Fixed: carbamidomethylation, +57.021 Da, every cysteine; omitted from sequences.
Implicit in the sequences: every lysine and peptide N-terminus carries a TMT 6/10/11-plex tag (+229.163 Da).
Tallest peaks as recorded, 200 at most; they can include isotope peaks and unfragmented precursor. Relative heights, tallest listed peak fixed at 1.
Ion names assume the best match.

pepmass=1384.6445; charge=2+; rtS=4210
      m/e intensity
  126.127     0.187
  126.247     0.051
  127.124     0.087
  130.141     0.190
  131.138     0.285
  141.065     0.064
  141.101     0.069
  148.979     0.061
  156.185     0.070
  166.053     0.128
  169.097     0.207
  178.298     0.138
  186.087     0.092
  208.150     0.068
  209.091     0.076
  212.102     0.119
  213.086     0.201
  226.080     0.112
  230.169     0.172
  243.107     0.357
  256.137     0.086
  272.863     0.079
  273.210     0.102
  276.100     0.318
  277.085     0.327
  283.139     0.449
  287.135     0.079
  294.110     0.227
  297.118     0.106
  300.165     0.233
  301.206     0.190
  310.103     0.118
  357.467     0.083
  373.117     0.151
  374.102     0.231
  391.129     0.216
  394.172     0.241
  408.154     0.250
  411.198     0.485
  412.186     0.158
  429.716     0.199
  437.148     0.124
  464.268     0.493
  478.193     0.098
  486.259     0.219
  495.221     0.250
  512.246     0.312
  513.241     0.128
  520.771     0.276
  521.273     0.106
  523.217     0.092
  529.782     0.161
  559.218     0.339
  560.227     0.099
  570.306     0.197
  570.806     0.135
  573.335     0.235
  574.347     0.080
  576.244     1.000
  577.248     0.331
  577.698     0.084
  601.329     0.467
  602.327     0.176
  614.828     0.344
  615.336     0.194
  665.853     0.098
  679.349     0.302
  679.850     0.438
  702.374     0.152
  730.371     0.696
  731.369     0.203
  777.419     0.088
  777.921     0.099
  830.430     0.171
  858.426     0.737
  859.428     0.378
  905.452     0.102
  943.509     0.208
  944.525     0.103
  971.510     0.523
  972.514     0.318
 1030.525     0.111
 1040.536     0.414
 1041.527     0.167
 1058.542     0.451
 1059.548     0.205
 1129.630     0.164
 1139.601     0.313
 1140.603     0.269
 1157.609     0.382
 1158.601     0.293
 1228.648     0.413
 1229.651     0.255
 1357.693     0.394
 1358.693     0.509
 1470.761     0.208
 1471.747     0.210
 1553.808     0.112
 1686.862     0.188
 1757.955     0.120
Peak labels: 166.053 (y1+) | 294.110 (y2+) | 408.154 (y3+) | 576.244 (y5+) | 301.206 (b1+) | 464.268 (b2+) | 601.329 (b3+) | 730.371 (b4+) | 858.426 (b5+) | 971.510 (b6+) | 1058.542 (b7+) | 1157.609 (b8+) | 1228.648 (b9+) | 1357.693 (b10+) | 1470.761 (b11+) | 276.100 (y2-H2O+) | 277.085 (y2-NH3+) | 391.129 (y3-NH3+) | 512.246 (y5-CH4SO+) | 559.218 (y5-NH3+) | 1040.536 (b7-H2O+) | 1041.527 (b7-NH3+) | 1139.601 (b8-H2O+) | 1553.808 (b12-H2O+) | 777.419 (b12-H2O++) | 273.210 (a1+) | 573.335 (a3+) | 702.374 (a4+) | 830.430 (a5+) | 141.101 (int. PA-CO) | 169.097 (int. PA) | 186.087 (int. NA) | 243.107 (int. NQ) | 283.139 (int. PAN) | 287.135 (int. TNA) | 411.198 (int. PANQ) | 437.148 (int. CFE) | 230.169 (cleaved tag) | 126.127 (reporter) | 127.124 (reporter) | 130.141 (reporter) | 131.138 (reporter) | 577.248 (y5+ 13C) | 602.327 (b3+ 13C) | 731.369 (b4+ 13C) | 777.921 (b12-H2O++ 13C) | 859.428 (b5+ 13C) | 972.514 (b6+ 13C) | 1059.548 (b7+ 13C) | 1140.603 (b8-H2O+ 13C) | 1229.651 (b9+ 13C) | 1358.693 (b10+ 13C)
Proposed peptide: AYHEQLSVAEITNACFEPANQM[Oxidation]
Probability: 0.99
Mass error: -1.4 ppm | Explained intensity: 67% | Bond coverage: 15 of 21 | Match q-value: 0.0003 | Observed mass: 2767.274 Da | Specificity: one end was not made by the enzyme | Stretches of unproven order: T12-E17, P18-A19

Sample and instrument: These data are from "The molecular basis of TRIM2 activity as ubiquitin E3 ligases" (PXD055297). Species listed for the study: Homo sapiens and Mus musculus. Recorded for this sample: method: TMT isobaric labelling, high pH reversed-phase fractionation, nanoLC-MS/MS DDA; fraction: fraction 10. The protein sample was treated with trypsin for digestion. Fragmentation type: HCD.